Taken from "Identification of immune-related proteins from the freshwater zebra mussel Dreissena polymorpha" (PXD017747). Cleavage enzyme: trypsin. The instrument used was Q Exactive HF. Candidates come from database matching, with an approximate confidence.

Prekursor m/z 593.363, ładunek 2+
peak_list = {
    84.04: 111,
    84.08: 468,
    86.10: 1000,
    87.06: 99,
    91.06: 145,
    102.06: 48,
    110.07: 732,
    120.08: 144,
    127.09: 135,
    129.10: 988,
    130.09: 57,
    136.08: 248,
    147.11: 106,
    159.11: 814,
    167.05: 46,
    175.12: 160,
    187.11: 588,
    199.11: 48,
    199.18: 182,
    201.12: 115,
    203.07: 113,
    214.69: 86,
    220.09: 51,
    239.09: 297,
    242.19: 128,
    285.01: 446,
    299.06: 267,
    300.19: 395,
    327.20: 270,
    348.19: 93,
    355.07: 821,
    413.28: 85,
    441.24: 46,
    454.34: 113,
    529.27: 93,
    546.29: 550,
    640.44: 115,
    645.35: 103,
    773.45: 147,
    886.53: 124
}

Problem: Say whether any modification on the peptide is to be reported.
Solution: No modifications to list.

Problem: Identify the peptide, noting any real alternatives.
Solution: SVIIKVPTKNS
Match confidence: 0.99

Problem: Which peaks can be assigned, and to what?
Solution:
m/z 84.08: imm(K-17)
m/z 86.10: imm(L/I)
m/z 87.06: imm(N)
m/z 159.11: a2
m/z 187.11: b2
m/z 199.11: internal-PT
m/z 203.07: y2-17
m/z 220.09: y2
m/z 242.19: internal-IK
m/z 300.19: b3
m/z 327.20: internal-PTK
m/z 348.19: y3
m/z 413.28: b4
m/z 441.24: internal-PTKN
m/z 454.34: internal-VIIK
m/z 529.27: y5-17
m/z 546.29: y5
m/z 640.44: b6
m/z 645.35: y6
m/z 773.45: y7
m/z 886.53: y8

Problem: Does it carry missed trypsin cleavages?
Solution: No cut occurred after K5 and K9, so the count is 2.

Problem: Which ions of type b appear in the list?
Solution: b2, b3, b4 and b6.

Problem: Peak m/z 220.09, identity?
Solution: m/z 220.09 is due to y2, that is, the last 2 residues (NS), charge 1+.